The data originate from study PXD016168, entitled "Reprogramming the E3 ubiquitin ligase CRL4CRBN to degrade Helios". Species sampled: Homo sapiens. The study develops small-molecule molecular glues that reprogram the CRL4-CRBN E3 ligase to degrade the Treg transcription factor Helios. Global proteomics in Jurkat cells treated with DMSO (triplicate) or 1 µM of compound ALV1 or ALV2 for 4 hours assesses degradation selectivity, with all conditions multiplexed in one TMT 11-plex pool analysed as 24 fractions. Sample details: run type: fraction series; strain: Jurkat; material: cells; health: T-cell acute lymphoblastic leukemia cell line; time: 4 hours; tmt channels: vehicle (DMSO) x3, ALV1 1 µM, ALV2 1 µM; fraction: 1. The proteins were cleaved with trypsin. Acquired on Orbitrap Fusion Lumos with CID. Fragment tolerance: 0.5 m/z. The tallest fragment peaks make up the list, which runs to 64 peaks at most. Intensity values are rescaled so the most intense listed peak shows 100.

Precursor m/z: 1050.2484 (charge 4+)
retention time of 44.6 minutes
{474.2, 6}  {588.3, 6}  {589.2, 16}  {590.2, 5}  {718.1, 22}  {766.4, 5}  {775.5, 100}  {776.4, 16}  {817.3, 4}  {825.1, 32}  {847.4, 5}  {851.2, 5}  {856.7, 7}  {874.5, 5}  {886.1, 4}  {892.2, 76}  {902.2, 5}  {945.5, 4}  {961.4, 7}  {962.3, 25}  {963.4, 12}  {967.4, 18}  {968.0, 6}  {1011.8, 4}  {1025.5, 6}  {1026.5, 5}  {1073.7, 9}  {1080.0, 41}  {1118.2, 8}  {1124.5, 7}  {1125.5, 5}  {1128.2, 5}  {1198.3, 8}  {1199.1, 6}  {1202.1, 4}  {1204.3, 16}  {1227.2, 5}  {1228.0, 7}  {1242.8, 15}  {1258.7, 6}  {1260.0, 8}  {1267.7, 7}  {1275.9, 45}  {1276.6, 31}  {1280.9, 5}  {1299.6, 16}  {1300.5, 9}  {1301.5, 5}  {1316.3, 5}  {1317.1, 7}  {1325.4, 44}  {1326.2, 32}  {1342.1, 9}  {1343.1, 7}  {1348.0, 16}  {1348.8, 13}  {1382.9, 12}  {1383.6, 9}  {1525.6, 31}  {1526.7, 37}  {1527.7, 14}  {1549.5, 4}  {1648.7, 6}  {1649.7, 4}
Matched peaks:
817.3	y8+
874.5	y9+
945.5	y10+
1299.6	y13+
1525.6	y15+
1227.2	y25++
1275.9	y26++
1325.4	y27++
1382.9	y28++
1204.3	y33+++
474.2	b2+
589.2	b3+
847.4	b5+
962.3	b6+
1549.5	b9+
775.5	b9++
1648.7	b10+
825.1	b10++
892.2	b21+++
967.4	b23+++
1342.1	b35+++
718.1	b8++ or b4+
590.2	b3+ 13C
963.4	b6+ 13C
1300.5	y13+ 13C
1526.7	y15+ 13C
1649.7	b10+ 13C
Proposed peptide: (tmt)-EDDEEDK(tmt)DDVPGPSTGGSLRDPEPEQAGPSSGVTNR
Certainty: very strong
Other possibilities: none
Modified residues: a TMT 6/10/11-plex tag on the N-terminus and a TMT 6/10/11-plex tag on K7
Monoisotopic mass: 4196.9624 Da
Intensity explained: 62%
Organism: Homo sapiens
Measured neutral mass: 4196.964 Da
Order not shown by the fragments: E1-D2, K7-D8, G12-D21, P22-E23, P24-Q26, P29-N35